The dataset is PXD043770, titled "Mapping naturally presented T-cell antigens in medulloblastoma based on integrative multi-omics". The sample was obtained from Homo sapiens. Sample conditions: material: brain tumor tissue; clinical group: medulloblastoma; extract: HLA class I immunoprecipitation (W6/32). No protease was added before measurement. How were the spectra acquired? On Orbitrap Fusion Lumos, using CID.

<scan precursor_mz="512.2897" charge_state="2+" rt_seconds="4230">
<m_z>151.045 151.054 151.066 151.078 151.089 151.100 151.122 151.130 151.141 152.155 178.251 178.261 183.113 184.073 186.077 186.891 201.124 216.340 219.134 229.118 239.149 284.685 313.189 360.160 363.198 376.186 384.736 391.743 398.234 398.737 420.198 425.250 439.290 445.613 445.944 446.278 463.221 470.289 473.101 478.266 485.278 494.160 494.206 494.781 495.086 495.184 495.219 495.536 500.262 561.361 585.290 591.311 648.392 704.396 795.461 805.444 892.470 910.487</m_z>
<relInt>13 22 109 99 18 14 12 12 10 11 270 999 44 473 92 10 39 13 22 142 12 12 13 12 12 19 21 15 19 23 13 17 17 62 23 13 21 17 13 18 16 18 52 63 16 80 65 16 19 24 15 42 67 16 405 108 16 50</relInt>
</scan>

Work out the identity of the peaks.
  219.13 y2+ +SL
  561.36 y5+ +KLT
  648.39 y6+ +S
  795.46 y7+ +F
  398.23 y7++
  910.49 y8+ +D
  229.12 b2+ +ID
  376.19 b3+ +F
  463.22 b4+ +S
  591.31 b5+ +K
  704.40 b6+ +L
  805.44 b7+ +T
  892.47 b8+ +S
  201.12 a2+

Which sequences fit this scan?
IDFSKLTSL
Estimated probability: 99%

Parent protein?
Polypyrimidine tract-binding protein 3 (PTBP3, O95758), residues 253 to 261; the same sequence is also encoded elsewhere (other genes: 1).